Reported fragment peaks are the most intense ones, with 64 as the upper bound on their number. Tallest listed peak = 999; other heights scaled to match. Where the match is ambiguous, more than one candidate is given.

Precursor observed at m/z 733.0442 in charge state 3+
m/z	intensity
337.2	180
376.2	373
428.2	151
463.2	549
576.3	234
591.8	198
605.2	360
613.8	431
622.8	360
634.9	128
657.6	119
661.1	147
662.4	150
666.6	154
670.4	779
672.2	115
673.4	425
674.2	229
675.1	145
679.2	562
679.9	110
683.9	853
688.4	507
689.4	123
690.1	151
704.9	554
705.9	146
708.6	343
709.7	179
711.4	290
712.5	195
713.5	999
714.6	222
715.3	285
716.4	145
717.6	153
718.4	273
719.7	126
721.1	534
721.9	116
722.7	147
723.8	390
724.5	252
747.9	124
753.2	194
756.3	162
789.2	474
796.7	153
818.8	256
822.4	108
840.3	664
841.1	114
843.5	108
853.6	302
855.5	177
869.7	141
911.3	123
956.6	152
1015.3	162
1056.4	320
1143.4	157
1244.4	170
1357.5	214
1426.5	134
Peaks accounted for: y1 376.2, y2 463.2, y3 576.3, y4 673.4, y4++ 337.2, y5 840.3, y8++ 591.8, y10++ 704.9, y12++ 796.7, y13++ 853.6, b3 605.2, b5 789.2, b7 1015.3, b8 1143.4, b9 1244.4, b9++ 622.8, b10 1357.5, b10++ 679.2, b14++ 911.3, y5-H2O 822.4, y6-H3PO4 855.5, y6-H3PO4++ 428.2, y7-H3PO4 956.6, y12-H3PO4++ 747.9, b9-H2O++ 613.8, b10-H2O++ 670.4, b13-H3PO4++ 818.8, y4 M+1 674.2
Plausible peptides:
  (tmt)-DM(ox)LPSPEQTLS(ph)PLSK(tmt) - 0.99
Explained intensity: 50%
Organism: Homo sapiens

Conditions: The analysed material came from Homo sapiens. The sample: material: liver biopsy; clinical group: chronic hepatitis C virus infection; treatment: before and after direct-acting antiviral therapy mixed in TMT plex. Acquired on Orbitrap Fusion. Expect fragment mass errors of up to 0.5 m/z.